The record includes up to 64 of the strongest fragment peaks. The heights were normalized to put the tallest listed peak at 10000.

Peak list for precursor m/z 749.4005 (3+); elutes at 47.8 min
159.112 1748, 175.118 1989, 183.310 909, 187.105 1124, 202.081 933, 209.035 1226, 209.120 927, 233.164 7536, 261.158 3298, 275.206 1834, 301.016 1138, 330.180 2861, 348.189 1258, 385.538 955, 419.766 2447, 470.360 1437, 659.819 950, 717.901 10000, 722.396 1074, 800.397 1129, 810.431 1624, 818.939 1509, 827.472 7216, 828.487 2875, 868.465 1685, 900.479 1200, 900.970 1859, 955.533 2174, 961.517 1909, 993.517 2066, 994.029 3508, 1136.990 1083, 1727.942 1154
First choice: FLSVVQEGRPNLQM[+15.9949]DQIKK
Estimated confidence: probable
Calculated mass: 2245.1889 Da; Mass error: -4.1 ppm; Share of listed intensity explained: 31%; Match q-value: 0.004; Protein: Putative Signal peptide peptidase SppA (NITMOv2_3323, A0A0K2GFI8)
Peak labels: 233.164 -> a2; 261.158 -> b2; 275.206 -> y2; 330.180 -> b3-H2O; 348.189 -> b3; 722.396 -> y12²⁺; 900.479 -> y15²⁺; 961.517 -> y17-CH4SO²⁺; 993.517 -> y17²⁺

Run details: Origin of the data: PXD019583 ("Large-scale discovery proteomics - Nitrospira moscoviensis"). The sample was prepared from Nitrospira moscoviensis. The sample: run type: fraction series; strain: M-1; genome: NZ_CP011801.1; material: cells; medium: NOB mineral salts medium with nitrite; setting: membrane bioreactor, steady state; extract: soluble protein fraction, high pH reversed-phase fractionated; fraction: high pH fraction 6. Proteins were subjected to digestion with trypsin. Data were collected on Q Exactive.